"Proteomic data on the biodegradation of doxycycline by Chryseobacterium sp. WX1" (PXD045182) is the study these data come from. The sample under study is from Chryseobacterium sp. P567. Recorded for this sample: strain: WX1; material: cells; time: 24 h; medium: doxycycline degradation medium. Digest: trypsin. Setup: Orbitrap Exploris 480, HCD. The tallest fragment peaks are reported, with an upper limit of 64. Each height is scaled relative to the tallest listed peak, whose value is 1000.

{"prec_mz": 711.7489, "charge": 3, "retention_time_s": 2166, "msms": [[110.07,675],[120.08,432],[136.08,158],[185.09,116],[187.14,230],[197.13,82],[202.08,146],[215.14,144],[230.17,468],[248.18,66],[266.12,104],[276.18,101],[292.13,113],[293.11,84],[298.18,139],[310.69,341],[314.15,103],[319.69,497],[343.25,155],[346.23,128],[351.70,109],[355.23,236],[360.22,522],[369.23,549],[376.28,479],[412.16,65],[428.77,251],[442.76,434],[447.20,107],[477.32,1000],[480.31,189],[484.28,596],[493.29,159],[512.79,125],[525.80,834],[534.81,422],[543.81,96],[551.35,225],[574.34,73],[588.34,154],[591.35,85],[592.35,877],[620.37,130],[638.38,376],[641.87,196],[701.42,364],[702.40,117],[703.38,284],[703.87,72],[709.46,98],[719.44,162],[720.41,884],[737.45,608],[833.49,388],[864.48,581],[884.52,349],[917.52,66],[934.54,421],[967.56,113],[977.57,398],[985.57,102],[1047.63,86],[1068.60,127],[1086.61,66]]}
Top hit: (tmt)-LHASVFTTLTLQDTK(tmt), probability 0.99
Elemental formula: C91[13C]8H163N21[15N]2O28
Share of listed intensity explained: 76%
Backbone bonds with an ion: 14 of 14
From protein: SusC/RagA family TonB-linked outer membrane protein (AOB46_06790, A0A0N0IX52)
Protein positions: 332-346
Precursor neutral mass: 2132.225 Da
Order not shown by the fragments: none
Fragment annotation:
376.28 y(1)
477.32 y(2)
592.35 y(3)
720.41 y(4)
833.49 y(5)
934.54 y(6)
1047.63 y(7)
343.25 b(1)
480.31 b(2)
551.35 b(3)
276.18 b(3)++
638.38 b(4)
319.69 b(4)++
737.45 b(5)
369.23 b(5)++
884.52 b(6)
442.76 b(6)++
985.57 b(7)
493.29 b(7)++
1086.61 b(8)
543.81 b(8)++
574.34 y(3)-H2O
702.40 y(4)-H2O
703.38 y(4)-NH3
351.70 y(4)-H2O++
917.52 y(6)-NH3
620.37 b(4)-H2O
310.69 b(4)-H2O++
719.44 b(5)-H2O
360.22 b(5)-H2O++
967.56 b(7)-H2O
484.28 b(7)-H2O++
1068.60 b(8)-H2O
534.81 b(8)-H2O++
591.35 b(9)-H2O++
641.87 b(10)-H2O++
709.46 a(5)
187.14 int. TL-CO
197.13 int. TL-H2O
215.14 int. TL
110.07 immonium H
120.08 immonium F
230.17 tag ion